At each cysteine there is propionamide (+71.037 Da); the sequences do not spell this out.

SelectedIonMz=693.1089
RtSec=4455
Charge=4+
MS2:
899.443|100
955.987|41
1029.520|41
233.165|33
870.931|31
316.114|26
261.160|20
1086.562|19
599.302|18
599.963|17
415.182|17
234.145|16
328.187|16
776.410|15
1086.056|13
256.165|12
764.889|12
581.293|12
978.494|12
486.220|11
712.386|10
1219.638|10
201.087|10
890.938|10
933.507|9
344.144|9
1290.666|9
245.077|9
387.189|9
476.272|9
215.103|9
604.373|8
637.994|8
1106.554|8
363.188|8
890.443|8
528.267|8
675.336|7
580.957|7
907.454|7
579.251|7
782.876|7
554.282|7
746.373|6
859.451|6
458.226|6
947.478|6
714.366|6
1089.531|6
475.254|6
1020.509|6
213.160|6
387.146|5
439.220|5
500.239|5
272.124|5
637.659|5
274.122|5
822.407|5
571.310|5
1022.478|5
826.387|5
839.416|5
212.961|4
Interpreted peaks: 234.145 y2; 363.188 y3; 476.272 y4; 604.373 y5; 776.410 y7; 907.454 y8; 978.494 y9; 1106.554 y10; 1219.638 y11; 1290.666 y12; 714.366 y13^2+; 764.889 y14^2+; 822.407 y15^2+; 870.931 y16^2+; 580.957 y16^3+; 899.443 y17^2+; 599.963 y17^3+; 955.987 y18^2+; 637.659 y18^3+; 1029.520 y19^2+; 1086.056 y20^2+; 256.165 b3; 500.239 b5; 599.302 b6; 712.386 b7; 859.451 b8; 1089.531 y10-NH3; 890.938 y17-NH3^2+; 947.478 y18-NH3^2+; 1020.509 y19-H2O^2+; 581.293 b6-H2O; 571.310 a6; 201.087 internal AE; 213.160 internal VI; 215.103 internal DV; 233.165 internal IF-CO; 245.077 internal ED; 261.160 internal IF; 272.124 internal AAE; 316.114 internal AED; 328.187 internal DVI; 344.144 internal EDV; 415.182 internal AEDV; 475.254 internal DVIF; 637.994 y18^3+ isotope; 1086.562 y20^2+ isotope
Proposed peptide: LAAEDVIFIGPDTHAIQAMGDKIESK
Est. probability: 0.99
Other possibilities: none
Modifications: none | Precursor mass error: +0.4 ppm | Share of listed intensity explained: 85% | Backbone bonds with an ion: 20 of 25 | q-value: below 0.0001 | Source protein: Propionyl-CoA carboxylase alpha chain, mitochondrial (PCCA, A0A3Q1LYL5) | Measured neutral mass: 2768.406 Da

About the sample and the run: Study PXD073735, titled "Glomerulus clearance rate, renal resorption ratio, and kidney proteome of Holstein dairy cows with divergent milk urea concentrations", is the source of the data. The sample originates from Bos taurus. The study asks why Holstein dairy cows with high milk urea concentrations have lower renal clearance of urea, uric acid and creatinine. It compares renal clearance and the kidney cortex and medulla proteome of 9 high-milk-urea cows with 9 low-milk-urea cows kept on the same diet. Conditions of this sample: strain: German Holstein; material: kidney cortex and medulla; medium: total mixed ration, 15% crude protein. Proteolysis: trypsin. These spectra were measured on Q Exactive HF.